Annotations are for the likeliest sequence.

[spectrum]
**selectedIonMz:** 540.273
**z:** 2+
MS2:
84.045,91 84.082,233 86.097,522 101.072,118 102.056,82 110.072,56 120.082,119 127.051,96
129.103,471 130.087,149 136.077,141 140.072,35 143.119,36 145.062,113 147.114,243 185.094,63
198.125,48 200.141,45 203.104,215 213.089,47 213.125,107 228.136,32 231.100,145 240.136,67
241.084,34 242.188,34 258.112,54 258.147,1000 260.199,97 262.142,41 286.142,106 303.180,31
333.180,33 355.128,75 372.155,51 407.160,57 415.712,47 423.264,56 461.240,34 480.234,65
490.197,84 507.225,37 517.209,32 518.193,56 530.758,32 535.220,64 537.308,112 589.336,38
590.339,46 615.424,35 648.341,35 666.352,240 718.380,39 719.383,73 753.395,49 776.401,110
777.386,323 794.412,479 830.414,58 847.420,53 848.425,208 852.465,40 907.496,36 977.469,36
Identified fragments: 84.045 is imm. E-H2O | 84.082 is imm. K-NH3 | 86.097 is imm. L/I | 101.072 is imm. Q | 102.056 is imm. E | 129.103 is y1-H2O | 130.087 is y1-NH3 | 136.077 is imm. Y | 143.119 is a1 | 147.114 is y1 | 242.188 is y2-H2O | 258.112 is internal EQ | 258.147 is a2 | 260.199 is y2 | 286.142 is b2 | 372.155 is internal EQN | 423.264 is y3 | 535.220 is internal EQNY | 537.308 is y4 | 648.341 is y5-NH3 | 776.401 is y6-H2O | 777.386 is y6-NH3 | 794.412 is y6
Potential peptides:
1) [Acetyl]-KN[Deamidated]EQNYLK [98%]
PTMs: acetylation on the N-terminus and deamidation on N2; Molecular formula: C47H74N12O17; Calculated monoisotopic mass: 1078.5295 Da; Matched intensity: 62%; Precursor neutral mass: 1078.531 Da

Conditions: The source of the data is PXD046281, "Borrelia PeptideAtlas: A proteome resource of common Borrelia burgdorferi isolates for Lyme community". Sample from Borreliella burgdorferi. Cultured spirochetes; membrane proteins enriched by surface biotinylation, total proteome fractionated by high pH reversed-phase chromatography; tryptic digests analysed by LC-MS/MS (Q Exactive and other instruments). Sample conditions: run type: fraction series; strain: B31-5A4; extract: total proteome, high pH reversed-phase fractionation; fraction: fraction 7.